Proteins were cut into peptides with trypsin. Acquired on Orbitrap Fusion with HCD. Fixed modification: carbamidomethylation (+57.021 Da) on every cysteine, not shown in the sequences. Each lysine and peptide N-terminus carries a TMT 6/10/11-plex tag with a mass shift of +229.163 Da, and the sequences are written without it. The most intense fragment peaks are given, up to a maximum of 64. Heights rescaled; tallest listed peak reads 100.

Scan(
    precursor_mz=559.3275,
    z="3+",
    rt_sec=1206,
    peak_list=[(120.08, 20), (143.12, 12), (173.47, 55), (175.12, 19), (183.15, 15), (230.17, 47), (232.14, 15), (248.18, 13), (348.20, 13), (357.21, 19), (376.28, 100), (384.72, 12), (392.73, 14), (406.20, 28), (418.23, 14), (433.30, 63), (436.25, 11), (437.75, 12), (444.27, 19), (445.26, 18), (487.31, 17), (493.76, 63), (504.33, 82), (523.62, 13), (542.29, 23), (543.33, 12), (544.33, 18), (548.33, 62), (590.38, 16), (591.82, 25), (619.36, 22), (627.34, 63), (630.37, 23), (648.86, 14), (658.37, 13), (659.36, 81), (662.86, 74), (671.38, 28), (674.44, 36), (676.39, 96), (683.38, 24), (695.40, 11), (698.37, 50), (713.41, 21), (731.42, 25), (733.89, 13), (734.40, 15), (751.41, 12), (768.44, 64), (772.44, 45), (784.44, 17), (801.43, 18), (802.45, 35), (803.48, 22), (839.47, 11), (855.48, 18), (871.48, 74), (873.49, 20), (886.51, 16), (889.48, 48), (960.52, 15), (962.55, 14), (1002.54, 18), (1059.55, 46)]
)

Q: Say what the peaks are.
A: y1 376.28; y2 504.33; y4 674.44; y5 803.48; b2 445.26; b3 544.33; b4 659.36; b5 772.44; b6 873.49; b7 1002.54; b8 1059.55; y2-NH3 487.31; y10-H2O++ 671.38; b6-H2O 855.48; cleaved tag 230.17

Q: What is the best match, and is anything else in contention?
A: SQVDITEGIQK
Confidence: 99%

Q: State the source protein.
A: 60S ribosomal export protein NMD3 (CHLRE_15g640250v5, A0A2K3CWM0), residues 43 to 53.